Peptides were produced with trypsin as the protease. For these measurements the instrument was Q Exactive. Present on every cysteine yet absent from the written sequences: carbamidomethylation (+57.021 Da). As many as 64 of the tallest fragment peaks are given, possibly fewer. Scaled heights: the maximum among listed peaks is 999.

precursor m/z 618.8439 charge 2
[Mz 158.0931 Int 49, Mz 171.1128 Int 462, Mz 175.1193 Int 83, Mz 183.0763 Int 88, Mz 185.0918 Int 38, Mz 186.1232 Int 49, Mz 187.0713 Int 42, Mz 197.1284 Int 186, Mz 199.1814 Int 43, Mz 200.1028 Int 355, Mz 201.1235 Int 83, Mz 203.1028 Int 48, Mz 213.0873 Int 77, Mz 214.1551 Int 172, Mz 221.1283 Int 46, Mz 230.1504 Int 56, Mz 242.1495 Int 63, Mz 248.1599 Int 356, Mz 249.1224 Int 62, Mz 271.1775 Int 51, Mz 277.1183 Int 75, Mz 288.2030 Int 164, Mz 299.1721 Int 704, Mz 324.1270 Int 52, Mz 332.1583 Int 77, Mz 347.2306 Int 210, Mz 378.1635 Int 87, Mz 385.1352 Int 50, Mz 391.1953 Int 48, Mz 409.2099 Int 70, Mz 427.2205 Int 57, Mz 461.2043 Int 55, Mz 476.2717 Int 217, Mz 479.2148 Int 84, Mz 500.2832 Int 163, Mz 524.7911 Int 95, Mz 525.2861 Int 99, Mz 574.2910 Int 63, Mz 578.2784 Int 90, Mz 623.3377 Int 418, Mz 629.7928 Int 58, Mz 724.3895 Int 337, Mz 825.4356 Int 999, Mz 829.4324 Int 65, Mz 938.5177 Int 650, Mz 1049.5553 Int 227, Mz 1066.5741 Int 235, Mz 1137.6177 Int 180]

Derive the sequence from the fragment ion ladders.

Taking the precursor at m/z 618.8439 with its charge of 2+, we get a neutral mass of 1235.673 Da.

y series, C-terminal residue first, counted from water plus a proton (19.018):
y2 248.1599: +229.1421 = possibly K + T (order not shown)
y3 347.2306: +99.0707 = V
y4 476.2717: +129.0411 = E
y5 623.3377: +147.0660 = F
y6 724.3895: +101.0518 = T
y7 825.4356: +101.0461 = T
y8 938.5177: +113.0821 = L/I
y9 1066.5741: +128.0564 = Q
y10 1137.6177: +71.0436 = A
Remainder from the last y ion to MH+: 99.06 = V

b series, reading in from the N-terminus, initial value a proton (1.007):
b2 171.1128: +170.1055 = possibly A + V, or G + L/I (order not shown)
b3 299.1721: +128.0593 = Q

These singly charged ions give only part of the sequence: VAQLTTFEV[229.1421 Da]. Mass does not tell L from I, so L stands for either.

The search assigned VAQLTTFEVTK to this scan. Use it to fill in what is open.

TK weighs 229.143, for the gap of 229.1421.
Its calculated mass is 1235.676 Da, and the precursor gives 1235.673.

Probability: 0.99
Fragment ions: y7 (825.4356), b3 (299.1721), y8 (938.5177), b2 (171.1128), y5 (623.3377), y2 (248.1599), int AQ (200.1028), y6 (724.3895), y9 (1066.5741), y9-NH3 (1049.5553), y4 (476.2717), y3 (347.2306), y10 (1137.6177), int QL-CO (214.1551), y9-NH3++ (525.2861), y9-H2O++ (524.7911), int TFE (378.1635), int TTFE (479.2148), int VT (201.1235), int FE (277.1183), int QL (242.1495), int TF (249.1224), y2-H2O (230.1504), a3 (271.1775), int TT (203.1028), int TF-CO (221.1283), int TT-H2O (185.0918)